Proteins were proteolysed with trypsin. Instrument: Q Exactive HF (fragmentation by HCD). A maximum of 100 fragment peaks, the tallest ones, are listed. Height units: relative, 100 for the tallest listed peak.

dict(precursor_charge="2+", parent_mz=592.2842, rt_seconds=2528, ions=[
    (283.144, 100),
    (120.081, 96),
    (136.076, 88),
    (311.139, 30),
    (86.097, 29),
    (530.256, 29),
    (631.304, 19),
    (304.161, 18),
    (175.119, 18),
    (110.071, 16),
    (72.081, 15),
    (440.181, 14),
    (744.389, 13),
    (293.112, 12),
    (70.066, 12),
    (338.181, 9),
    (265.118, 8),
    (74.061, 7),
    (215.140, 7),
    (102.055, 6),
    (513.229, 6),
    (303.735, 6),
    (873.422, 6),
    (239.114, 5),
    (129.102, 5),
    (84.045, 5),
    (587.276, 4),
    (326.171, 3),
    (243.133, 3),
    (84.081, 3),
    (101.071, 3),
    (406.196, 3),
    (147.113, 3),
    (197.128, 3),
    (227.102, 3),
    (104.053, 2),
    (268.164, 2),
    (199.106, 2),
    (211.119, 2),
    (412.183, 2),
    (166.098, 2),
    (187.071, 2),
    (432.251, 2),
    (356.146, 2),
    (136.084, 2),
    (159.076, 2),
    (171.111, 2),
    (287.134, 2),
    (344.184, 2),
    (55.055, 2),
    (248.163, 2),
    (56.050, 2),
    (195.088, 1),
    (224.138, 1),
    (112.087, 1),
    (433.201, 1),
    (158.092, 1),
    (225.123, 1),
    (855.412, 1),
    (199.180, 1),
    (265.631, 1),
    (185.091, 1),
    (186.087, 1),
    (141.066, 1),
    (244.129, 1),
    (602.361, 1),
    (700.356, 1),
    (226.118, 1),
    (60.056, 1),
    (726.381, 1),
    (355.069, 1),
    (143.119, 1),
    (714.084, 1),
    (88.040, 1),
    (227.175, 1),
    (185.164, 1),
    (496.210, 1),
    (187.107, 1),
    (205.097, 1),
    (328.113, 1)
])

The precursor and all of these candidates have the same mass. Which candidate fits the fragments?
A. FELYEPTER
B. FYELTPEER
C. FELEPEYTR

Choose B, FYELTPEER.

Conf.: 99%
Fragment assignments:
* 70.066 = immonium P
* 74.061 = immonium T
* 84.045 = immonium E-H2O
* 86.097 = immonium L/I
* 102.055 = immonium E
* 112.087 = immonium R-NH3
* 120.081 = immonium F
* 136.076 = immonium Y
* 158.092 = y1-NH3
* 171.111 = int TP-CO
* 175.119 = y1
* 197.128 = int LT-H2O
* 199.106 = int TP
* 215.140 = int LT
* 225.123 = int EL-H2O
* 227.102 = int PE
* 243.133 = int EL
* 265.118 = int YE-CO
* 265.631 = y4(2+)
* 283.144 = a2
* 287.134 = y2-NH3
* 293.112 = int YE
* 304.161 = y2
* 311.139 = b2
* 326.171 = int ELT-H2O
* 344.184 = int ELT
* 356.146 = int PEE
* 406.196 = int YEL
* 412.183 = a3
* 433.201 = y3
* 440.181 = b3
* 513.229 = y4-NH3
* 530.256 = y4
* 631.304 = y5
* 726.381 = y6-H2O
* 744.389 = y6
* 855.412 = y7-H2O
* 873.422 = y7